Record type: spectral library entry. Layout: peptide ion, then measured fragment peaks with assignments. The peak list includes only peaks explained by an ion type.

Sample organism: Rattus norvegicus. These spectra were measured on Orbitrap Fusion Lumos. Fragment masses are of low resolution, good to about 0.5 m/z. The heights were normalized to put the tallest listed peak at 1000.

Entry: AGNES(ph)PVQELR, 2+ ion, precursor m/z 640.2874
129.10|511 (b2+); 175.08|817 (y1+); 288.19|549 (y2+); 371.27|162 (y6++); 405.89|214 (y7-H3PO4++);
417.28|415 (y3+); 538.18|280 (b6-H3PO4+); 545.25|630 (y4+); 546.34|239 (y4+ isotope); 644.26|272 (y5+);
741.35|1000 (y6+); 742.28|383 (y6+ isotope); 810.37|527 (y7-H3PO4+); 811.38|186 (y7-H3PO4+ isotope); 939.46|259 (y8-H3PO4+)
Est. probability: 0.99

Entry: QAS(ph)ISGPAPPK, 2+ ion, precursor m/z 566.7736
129.09|119 (y1-H2O+); 147.06|82 (y1+); 172.06|92 (a2+); 182.06|57 (b2-H2O+); 183.05|74 (b2-NH3+);
200.09|66 (b2+); 226.17|95 (y2-H2O+); 244.10|434 (y2+); 269.15|121 (b3-H3PO4+); 323.15|121 (y3-H2O+);
341.17|1000 (y3+); 350.12|47 (b3-NH3+); 382.17|53 (b4-H3PO4+); 412.24|46 (y4+); 452.17|85 (a4+);
462.22|48 (b4-H2O+); 509.29|154 (y5+); 549.16|48 (b5-H2O+); 606.18|75 (b6-H2O+); 635.21|46 (y7-H2O+);
653.32|349 (y7+); 654.30|116 (y7+ isotope); 774.30|61 (b8-H2O+); 835.38|68 (y9-H3PO4+)
Est. probability: 0.98

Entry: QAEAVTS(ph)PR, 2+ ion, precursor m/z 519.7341
172.11|91 (a2+); 175.14|285 (y1+); 182.05|250 (b2-H2O+); 200.11|131 (b2+); 254.11|153 (y2-H2O+);
272.14|1000 (y2+); 311.15|94 (b3-H2O+); 312.10|297 (b3-NH3+); 341.08|120 (y3-H3PO4+); 382.15|131 (b4-H2O+);
442.23|275 (y4-H3PO4+); 443.14|112 (y4-H3PO4+ isotope); 541.25|167 (y5-H3PO4+); 612.27|123 (y6-H3PO4+)
Est. probability: 0.98

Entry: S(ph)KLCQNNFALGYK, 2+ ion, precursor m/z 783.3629
129.11|1000 (y1-H2O+); 136.09|138 (imm. Y); 147.09|212 (y1+); 198.07|115 (b2-H3PO4+); 310.21|169 (y2+);
311.21|272 (b3-H3PO4+); 367.25|284 (y3+); 368.16|60 (y3+ isotope); 459.23|50 (b8-H3PO4++); 480.29|205 (y4+);
481.24|77 (y4+ isotope); 551.25|160 (y5+); 552.45|67 (y5+ isotope); 661.36|54 (b12-H3PO4++); 698.50|79 (y6+);
926.42|151 (y8+); 927.42|62 (y8+ isotope); 1037.51|51 (y9-NH3+); 1054.62|61 (y9+); 1157.57|264 (y10+);
1270.60|115 (y11+)
Est. probability: 0.99